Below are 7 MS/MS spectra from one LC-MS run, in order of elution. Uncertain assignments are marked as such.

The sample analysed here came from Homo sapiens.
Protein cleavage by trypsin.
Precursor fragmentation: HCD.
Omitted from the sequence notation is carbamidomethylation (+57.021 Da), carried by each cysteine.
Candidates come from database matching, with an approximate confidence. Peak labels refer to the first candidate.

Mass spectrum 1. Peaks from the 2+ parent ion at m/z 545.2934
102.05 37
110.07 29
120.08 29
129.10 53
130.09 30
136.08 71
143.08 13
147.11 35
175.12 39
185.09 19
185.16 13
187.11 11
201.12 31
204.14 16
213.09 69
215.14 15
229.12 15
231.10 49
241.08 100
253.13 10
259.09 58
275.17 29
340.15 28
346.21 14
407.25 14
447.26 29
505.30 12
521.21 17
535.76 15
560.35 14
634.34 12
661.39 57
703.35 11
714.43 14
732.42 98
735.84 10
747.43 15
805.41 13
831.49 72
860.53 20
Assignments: 102.05 [a(1)]; 129.10 [y(1)-H2O]; 130.09 [y(1)-NH3]; 143.08 [int AA]; 147.11 [y(1)]; 187.11 [y(2)-NH3]; 201.12 [int EV-CO]; 204.14 [y(2)]; 215.14 [int TL]; 229.12 [int EV]; 231.10 [a(2)]; 241.08 [b(2)-H2O]; 259.09 [b(2)]; 275.17 [y(3)]; 340.15 [b(3)-H2O]; 346.21 [y(4)]; 407.25 [y(9)-H2O++]; 447.26 [y(5)]; 560.35 [y(6)]; 661.39 [y(7)]; 714.43 [y(8)-H2O]; 732.42 [y(8)]; 831.49 [y(9)]
Ranking:
  (ac)-SEVATLTAAGK: confident, 99%
Formula: C46H80N12O18
Calculated mass: 1088.5714 Da
Backbone bonds with an ion: 9 of 10

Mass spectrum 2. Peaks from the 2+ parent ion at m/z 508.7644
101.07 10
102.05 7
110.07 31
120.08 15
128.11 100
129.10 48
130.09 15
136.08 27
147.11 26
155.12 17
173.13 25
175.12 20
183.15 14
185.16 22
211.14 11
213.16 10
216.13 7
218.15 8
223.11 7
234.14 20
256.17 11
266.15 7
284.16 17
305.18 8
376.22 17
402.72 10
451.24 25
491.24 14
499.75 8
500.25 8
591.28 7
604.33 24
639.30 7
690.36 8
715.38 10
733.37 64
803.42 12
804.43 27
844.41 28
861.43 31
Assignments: 101.07 [immonium Q]; 102.05 [immonium E]; 128.11 [a(1)]; 129.10 [y(1)-H2O]; 130.09 [y(1)-NH3]; 147.11 [y(1)]; 216.13 [y(2)-H2O]; 234.14 [y(2)]; 256.17 [a(2)]; 266.15 [b(2)-H2O]; 284.16 [b(2)]; 305.18 [y(3)]; 376.22 [y(4)]; 491.24 [y(5)]; 500.25 [p-NH3++]; 604.33 [y(6)]; 733.37 [y(7)]; 844.41 [y(8)-NH3]; 861.43 [y(8)]
Ranking:
  (ac)-LQELDAASK: confident, 99%
Formula: C43H73N11O17
Calculated mass: 1015.5186 Da
Backbone bonds with an ion: 8 of 8

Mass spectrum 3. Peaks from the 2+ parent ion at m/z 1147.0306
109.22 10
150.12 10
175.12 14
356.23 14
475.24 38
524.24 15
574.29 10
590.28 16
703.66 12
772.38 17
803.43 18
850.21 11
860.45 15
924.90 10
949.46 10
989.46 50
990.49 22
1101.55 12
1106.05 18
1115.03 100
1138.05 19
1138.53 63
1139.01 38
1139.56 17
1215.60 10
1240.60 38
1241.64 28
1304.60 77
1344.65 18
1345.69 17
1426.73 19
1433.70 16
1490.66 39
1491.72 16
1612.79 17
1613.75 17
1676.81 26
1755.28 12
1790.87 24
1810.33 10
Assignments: 175.12 [y(1)]; 356.23 [b(3)]; 475.24 [y(3)]; 772.38 [y(6)-CH4SO]; 949.46 [y(7)]; 989.46 [b(9)]; 1115.03 [p-CH4SO++]; 1138.53 [p-NH3++]; 1240.60 [y(10)-CH4SO]; 1304.60 [y(10)]; 1490.66 [y(12)]
Ranking:
  KLNFNGEGEPEELM(ox)VDNWR: fairly confident, 90%
Formula: C99H149N27O34S
Calculated mass: 2292.0481 Da
Backbone bonds with an ion: 6 of 18

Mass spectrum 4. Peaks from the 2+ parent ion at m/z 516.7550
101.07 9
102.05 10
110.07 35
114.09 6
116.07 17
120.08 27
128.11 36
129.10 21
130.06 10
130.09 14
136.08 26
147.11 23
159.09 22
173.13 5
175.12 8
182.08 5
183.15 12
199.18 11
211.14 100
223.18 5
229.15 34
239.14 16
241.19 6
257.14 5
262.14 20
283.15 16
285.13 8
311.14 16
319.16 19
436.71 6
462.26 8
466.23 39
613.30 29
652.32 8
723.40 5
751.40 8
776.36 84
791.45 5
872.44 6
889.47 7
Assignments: 116.07 [a(1)]; 120.08 [immonium F]; 129.10 [y(1)-H2O]; 130.09 [y(1)-NH3]; 136.08 [immonium Y]; 147.11 [y(1)]; 229.15 [a(2)]; 239.14 [b(2)-H2O]; 262.14 [y(2)]; 283.15 [int YF-CO]; 311.14 [int YF]; 319.16 [y(3)]; 436.71 [y(7)-NH3++]; 466.23 [y(4)]; 613.30 [y(5)]; 776.36 [y(6)]
Ranking:
  (ac)-TIYFFGDK: confident, 99%
Formula: C51H69N9O14
Calculated mass: 1031.4964 Da
Backbone bonds with an ion: 6 of 7

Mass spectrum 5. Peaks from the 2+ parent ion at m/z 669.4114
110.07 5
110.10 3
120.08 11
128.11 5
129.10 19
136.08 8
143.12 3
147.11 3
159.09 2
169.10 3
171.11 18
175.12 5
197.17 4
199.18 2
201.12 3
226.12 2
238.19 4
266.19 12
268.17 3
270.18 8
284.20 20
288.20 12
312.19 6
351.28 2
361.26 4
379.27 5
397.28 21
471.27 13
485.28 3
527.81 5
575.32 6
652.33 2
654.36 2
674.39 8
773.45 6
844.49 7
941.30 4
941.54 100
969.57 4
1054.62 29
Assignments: 128.11 [a(1)]; 143.12 [int AV-CO]; 169.10 [int PA]; 171.11 [int AV]; 175.12 [y(1)]; 201.12 [int VT]; 266.19 [b(2)-H2O]; 268.17 [int PAV]; 270.18 [int AVV]; 284.20 [b(2)]; 288.20 [y(2)]; 379.27 [b(3)-H2O]; 397.28 [b(3)]; 471.27 [y(9)++]; 527.81 [y(10)++]; 575.32 [y(5)]; 674.39 [y(6)]; 773.45 [y(7)]; 844.49 [y(8)]; 941.54 [y(9)]; 1054.62 [y(10)]
Ranking:
  (ac)-LKLPAVVTADLR: confident, 99%
Formula: C61H108N16O17
Calculated mass: 1336.8078 Da
Backbone bonds with an ion: 8 of 11

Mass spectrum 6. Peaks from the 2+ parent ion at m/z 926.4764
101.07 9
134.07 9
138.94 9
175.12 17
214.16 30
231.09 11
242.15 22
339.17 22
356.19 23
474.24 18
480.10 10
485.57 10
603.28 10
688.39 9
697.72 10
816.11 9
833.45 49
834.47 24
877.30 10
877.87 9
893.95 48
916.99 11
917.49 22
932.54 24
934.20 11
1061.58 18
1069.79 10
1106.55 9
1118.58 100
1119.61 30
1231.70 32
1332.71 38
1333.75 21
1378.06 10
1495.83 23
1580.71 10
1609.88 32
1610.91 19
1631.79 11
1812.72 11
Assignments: 101.07 [a(1)]; 175.12 [y(1)]; 214.16 [a(2)]; 242.15 [b(2)]; 339.17 [b(3)-NH3]; 356.19 [b(3)]; 603.28 [b(5)-NH3]; 833.45 [y(7)]; 916.99 [p-H2O++]; 917.49 [p-NH3++]; 932.54 [y(8)]; 1061.58 [y(9)]; 1118.58 [y(10)]; 1332.71 [y(12)]
Ranking:
  QLNYTIGEVPISFVDR as its M+1 isotope: leaning, 80%
  QLN(deam)YTIGEVPISFVDR: doubtful, 5%

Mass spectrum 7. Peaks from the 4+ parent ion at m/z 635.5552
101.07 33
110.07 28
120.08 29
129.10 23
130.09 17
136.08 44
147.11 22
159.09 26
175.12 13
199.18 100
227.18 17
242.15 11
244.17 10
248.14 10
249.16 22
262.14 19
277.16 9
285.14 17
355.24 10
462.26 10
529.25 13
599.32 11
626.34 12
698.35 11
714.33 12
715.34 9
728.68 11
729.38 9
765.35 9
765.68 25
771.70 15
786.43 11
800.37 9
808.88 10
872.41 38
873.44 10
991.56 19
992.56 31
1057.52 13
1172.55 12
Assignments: 101.07 [immonium Q]; 110.07 [immonium H]; 120.08 [immonium F]; 129.10 [y(1)-H2O]; 130.09 [y(1)-NH3]; 147.11 [y(1)]; 159.09 [immonium W]; 199.18 [a(2)]; 227.18 [b(2)]; 242.15 [int IQ]; 262.14 [y(2)]; 285.14 [int FH]; 355.24 [b(3)]; 462.26 [y(4)]; 529.25 [y(10)++]; 599.32 [y(5)]; 715.34 [y(14)++]; 728.68 [y(19)+++]; 786.43 [b(6)]; 872.41 [y(8)]; 1057.52 [y(10)]
Ranking:
  LIQFHFHWGSLDGQGSEHTVDK as its M+1 isotope: fairly confident, 85%
Formula: C115H164N32O34
Calculated mass: 2537.2088 Da
Backbone bonds with an ion: 10 of 21